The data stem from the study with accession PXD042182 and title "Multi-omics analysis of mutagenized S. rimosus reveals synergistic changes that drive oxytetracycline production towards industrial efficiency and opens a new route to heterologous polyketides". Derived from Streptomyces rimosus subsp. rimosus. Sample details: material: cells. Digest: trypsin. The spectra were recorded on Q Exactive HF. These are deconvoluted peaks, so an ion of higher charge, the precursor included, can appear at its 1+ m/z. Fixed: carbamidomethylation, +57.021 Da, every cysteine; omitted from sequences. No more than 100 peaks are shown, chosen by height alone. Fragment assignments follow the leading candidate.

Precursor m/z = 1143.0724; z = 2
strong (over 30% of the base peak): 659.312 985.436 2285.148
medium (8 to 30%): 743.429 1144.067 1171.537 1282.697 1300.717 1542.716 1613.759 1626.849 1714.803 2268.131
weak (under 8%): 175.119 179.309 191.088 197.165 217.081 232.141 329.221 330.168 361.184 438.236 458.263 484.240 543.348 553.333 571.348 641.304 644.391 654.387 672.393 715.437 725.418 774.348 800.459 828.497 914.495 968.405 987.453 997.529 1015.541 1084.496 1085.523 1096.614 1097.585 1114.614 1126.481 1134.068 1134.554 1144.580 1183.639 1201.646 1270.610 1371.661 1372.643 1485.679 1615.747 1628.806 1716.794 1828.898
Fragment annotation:
ion	m/z
y1 +R	175.119
y2 +G	232.141
y3 +E	361.184
y6 +PSN	659.312
y7 +D	774.348
y9 +PN	985.436
y10 +V	1084.496
y11 +S	1171.537
y12 +V	1270.610
y13 +T	1371.661
y14 +N	1485.679
y15 +G	1542.716
y16 +A	1613.759
y17 +T	1714.803
b3 +KLS	329.221
b4 +E	458.263
b5 +L	571.348
b6 +T	672.393
b7 +A	743.429
b8 +G	800.459
b9 +N	914.495
b10 +T	1015.541
b11 +V	1114.614
b12 +S	1201.646
b13 +V	1300.717
b16 +PND	1626.849
y6-H2O	641.304
y9-NH3	968.405
b5-H2O	553.333
b6-H2O	654.387
b7-H2O	725.418
b10-H2O	997.529
b11-H2O	1096.614
b11-NH3	1097.585
b12-H2O	1183.639
b13-H2O	1282.697
a5	543.348
a7	715.437
p-H2O++	1134.068
p-NH3++	1134.554
p	2285.148
internal SE	217.081
internal LSE	330.168
Call: KLSELTAGNTVSVPNDPSNEGR - confident
Elemental formula: C94H157N29O37
Error: +0.3 ppm
Protein's organism: Streptomyces rimosus
Neutral mass: 2284.130 Da
Stretches of unproven order: K1-S3, P14-N15, P17-N19